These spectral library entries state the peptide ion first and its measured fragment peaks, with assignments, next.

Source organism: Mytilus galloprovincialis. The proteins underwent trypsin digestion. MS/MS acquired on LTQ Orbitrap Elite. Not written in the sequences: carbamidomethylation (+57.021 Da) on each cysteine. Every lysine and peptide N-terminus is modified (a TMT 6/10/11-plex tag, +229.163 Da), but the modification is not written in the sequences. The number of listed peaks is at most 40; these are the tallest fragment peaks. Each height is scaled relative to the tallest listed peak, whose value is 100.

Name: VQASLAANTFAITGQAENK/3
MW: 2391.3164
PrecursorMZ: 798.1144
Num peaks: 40
110.071 14
120.081 42 immonium F
186.088 16 internal AN
198.087 20 internal NT-18
216.098 10 internal NT
230.170 100 tag ion
249.123 8 internal TF
251.247 51
253.254 58
255.261 51
257.255 68
259.262 67
259.274 66
261.268 71
269.124 10 internal QAS-18
287.135 14 internal QAS
301.244 10 a1
329.239 16 b1
376.275 33 y1
457.297 12 b2
490.318 35 y2
528.336 24 b3
587.372 8 a4
597.355 20 b4-18
615.366 70 b4
619.361 23 y3
690.398 36 y4
700.457 9 a5
728.450 86 b5
801.430 8 y5-17
818.456 11 y5
870.524 81 b7
875.477 34 y6
976.525 43 y7
984.568 34 b8
1042.586 9
1067.602 28 b9-18
1085.612 39 b9
1232.682 12 b10
1932.875 8
Estimated confidence: very high

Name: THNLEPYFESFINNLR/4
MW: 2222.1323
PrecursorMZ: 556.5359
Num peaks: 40
102.054 10 immonium E
110.070 12 immonium H
120.080 100 immonium F
166.060 7
175.118 16 y1
195.086 12
200.138 8 internal NL-28
207.111 7
211.117 7
222.085 7
228.133 10 internal NL
229.092 8 internal NN
230.169 6 tag ion
239.112 65
252.107 7 internal HN
255.259 7
257.265 6
288.201 6 y2
333.175 11
353.154 34
365.236 40
421.225 12
462.288 13
466.237 18
490.282 32
499.259 9 y4-17
516.286 43 y4
595.279 18
609.354 12
619.324 8
629.368 34 y5
637.349 7
766.393 9
776.433 10 y6
835.409 6
846.449 8
853.422 6
863.468 23 y7
992.510 7 y8
1084.549 7 b7
Estimated confidence: very high